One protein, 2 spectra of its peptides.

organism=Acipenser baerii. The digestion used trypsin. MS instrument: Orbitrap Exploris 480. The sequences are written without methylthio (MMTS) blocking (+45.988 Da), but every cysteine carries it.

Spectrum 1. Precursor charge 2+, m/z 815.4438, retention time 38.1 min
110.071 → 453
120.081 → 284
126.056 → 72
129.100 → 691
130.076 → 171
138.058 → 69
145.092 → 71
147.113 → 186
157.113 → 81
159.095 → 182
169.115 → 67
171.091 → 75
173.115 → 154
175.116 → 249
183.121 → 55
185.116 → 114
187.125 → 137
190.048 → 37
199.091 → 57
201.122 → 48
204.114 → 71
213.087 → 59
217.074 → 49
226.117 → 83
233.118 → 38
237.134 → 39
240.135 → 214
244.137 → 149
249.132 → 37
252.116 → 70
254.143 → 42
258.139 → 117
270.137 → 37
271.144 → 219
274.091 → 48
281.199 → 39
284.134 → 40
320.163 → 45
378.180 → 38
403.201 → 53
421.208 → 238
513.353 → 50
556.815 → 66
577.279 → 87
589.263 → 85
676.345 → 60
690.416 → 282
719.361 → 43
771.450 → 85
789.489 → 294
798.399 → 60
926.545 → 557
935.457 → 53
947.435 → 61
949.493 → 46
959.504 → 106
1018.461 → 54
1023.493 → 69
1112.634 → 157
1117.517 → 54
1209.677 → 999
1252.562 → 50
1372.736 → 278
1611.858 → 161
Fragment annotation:
immonium H: 110.071
y_1: 175.116
int SI: 201.122
int HV: 237.134
b_2-H2O: 240.135
b_3-H2O: 403.201
b_3: 421.208
y_9++: 556.815
y_6: 690.416
y_7: 789.489
y_8: 926.545
y_9: 1112.634
y_10: 1209.677
y_11: 1372.736
Putative peptide: EKYPWHVSITITR, 0.99

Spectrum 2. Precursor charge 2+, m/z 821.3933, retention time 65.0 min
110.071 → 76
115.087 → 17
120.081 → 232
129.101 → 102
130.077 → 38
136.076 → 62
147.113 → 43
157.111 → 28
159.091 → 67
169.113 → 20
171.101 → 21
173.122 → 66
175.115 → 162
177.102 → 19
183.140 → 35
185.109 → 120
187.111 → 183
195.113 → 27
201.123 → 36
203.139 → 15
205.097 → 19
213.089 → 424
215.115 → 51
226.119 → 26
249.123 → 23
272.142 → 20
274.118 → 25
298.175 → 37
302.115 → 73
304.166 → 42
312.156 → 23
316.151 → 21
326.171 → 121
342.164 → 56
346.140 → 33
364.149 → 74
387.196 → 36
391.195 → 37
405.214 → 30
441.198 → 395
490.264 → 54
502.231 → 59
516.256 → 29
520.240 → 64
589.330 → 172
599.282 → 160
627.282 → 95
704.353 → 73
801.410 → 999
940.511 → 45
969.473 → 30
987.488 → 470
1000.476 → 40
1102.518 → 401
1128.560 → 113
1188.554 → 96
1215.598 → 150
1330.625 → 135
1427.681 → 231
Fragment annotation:
immonium W: 159.091
a_2: 187.111
int VT: 201.123
int PD: 213.089
int DW-CO: 274.118
int DW: 302.115
b_3: 312.156
int VTD: 316.151
int PDI: 326.171
y_3: 391.195
int PDID: 441.198
y_4: 490.264
y_5: 589.330
int PDIDW: 627.282
y_6: 704.353
y_7: 801.410
y_8-H2O: 969.473
y_8: 987.488
y_9: 1102.518
y_10: 1215.598
y_11: 1330.625
y_12: 1427.681
Putative peptide: DVPDIDWPDVVTDR, 0.99

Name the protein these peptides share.
C3/C5 convertase (CFB, A0AAD8FVW0, Acipenser oxyrinchus).

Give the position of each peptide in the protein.
EKYPWHVSITITR (486-498), DVPDIDWPDVVTDR (674-687).

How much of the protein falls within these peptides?
3% of the sequence (27 out of 775 residues).